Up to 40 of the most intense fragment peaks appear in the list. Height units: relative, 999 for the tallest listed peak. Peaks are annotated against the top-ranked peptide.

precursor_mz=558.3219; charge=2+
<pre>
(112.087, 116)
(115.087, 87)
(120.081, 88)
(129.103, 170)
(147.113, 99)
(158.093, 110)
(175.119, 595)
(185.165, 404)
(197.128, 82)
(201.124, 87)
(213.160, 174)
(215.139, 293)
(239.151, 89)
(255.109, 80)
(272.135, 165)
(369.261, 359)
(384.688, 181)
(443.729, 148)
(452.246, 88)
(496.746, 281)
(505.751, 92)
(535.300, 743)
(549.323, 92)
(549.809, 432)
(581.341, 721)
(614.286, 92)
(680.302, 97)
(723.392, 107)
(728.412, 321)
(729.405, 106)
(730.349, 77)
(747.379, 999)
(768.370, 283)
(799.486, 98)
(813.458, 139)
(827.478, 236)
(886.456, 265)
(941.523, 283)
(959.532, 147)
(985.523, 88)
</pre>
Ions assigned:
ion	m/z
y1 +R	175.119
y4 +FVN	535.300
y6 +PD	747.379
y7++ +R	452.246
b2 +LV	213.160
b3 +R	369.261
b5 +PD	581.341
b6 +F	728.412
b7 +V	827.478
b8 +N	941.523
y1-NH3	158.093
y2-NH3	272.135
y6-NH3	730.349
y7-NH3	886.456
y7-NH3++	443.729
y8-NH3	985.523
a2	185.165
a7	799.486
precursor-NH3++	549.809
R-NH3 immonium	112.087
F immonium	120.081
Peptide matches:
1. LVRPDFVNR	near certain, 99%
PTMs: none
Share of listed intensity explained: 71%
Cleavages seen: 6 of 8
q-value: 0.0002
Protein match: Ribonuclease E (rne, Q9KQG8)
Organism: Vibrio cholerae
Measured neutral mass: 1114.629 Da
Residues whose order the peaks leave open: L1-V2, P4-D5

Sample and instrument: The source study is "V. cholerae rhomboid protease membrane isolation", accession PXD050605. Taxonomy: Vibrio cholerae O1 biovar El Tor str. N16961. Cells lysed by French Press, membranes pelleted by ultracentrifugation, SDS-PAGE gel cut into 10 bands, in-gel trypsin digestion, nanoLC-MS/MS on Orbitrap Fusion Lumos, data-dependent acquisition. The enzyme used for digestion was trypsin. Instrument of acquisition: Orbitrap Fusion Lumos.